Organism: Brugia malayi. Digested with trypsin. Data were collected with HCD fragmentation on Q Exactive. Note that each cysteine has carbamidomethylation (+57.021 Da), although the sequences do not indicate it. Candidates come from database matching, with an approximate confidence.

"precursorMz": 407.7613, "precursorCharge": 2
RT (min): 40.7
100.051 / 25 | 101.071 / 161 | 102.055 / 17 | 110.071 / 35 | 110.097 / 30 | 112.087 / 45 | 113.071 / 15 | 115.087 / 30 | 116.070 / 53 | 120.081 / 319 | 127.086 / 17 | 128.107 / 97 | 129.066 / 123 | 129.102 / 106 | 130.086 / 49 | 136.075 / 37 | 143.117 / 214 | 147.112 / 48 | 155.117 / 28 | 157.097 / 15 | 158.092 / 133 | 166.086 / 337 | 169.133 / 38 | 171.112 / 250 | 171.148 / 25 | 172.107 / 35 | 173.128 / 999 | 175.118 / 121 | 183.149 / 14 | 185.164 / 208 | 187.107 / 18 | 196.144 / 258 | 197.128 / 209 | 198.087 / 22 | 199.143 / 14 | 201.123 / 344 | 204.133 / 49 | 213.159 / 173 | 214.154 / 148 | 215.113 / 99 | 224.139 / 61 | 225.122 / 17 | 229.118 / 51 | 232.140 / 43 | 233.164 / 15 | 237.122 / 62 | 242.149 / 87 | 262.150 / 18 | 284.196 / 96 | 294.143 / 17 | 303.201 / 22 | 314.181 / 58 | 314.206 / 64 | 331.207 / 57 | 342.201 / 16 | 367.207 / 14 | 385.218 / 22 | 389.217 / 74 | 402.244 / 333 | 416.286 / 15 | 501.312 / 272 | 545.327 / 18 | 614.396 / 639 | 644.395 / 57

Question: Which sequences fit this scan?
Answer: TVLVAVGR
ID confidence: 99%

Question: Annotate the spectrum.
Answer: 173.128 = a2+, 614.396 = y6+, 201.123 = b2+, 402.244 = y4+, 501.312 = y5+, 171.112 = int(VA), 143.117 = int(VA-CO), 185.164 = int(VL-CO), 213.159 = int(VL), 158.092 = y1-NH3+, 175.118 = y1+, 129.102 = int(VG-CO), 215.113 = y2-NH3+, 284.196 = int(LVA), 314.206 = b3+, 314.181 = y3-NH3+, 331.207 = y3+, 112.087 = imm(R-NH3), 232.140 = y2+, 385.218 = y4-NH3+, 157.097 = int(VG)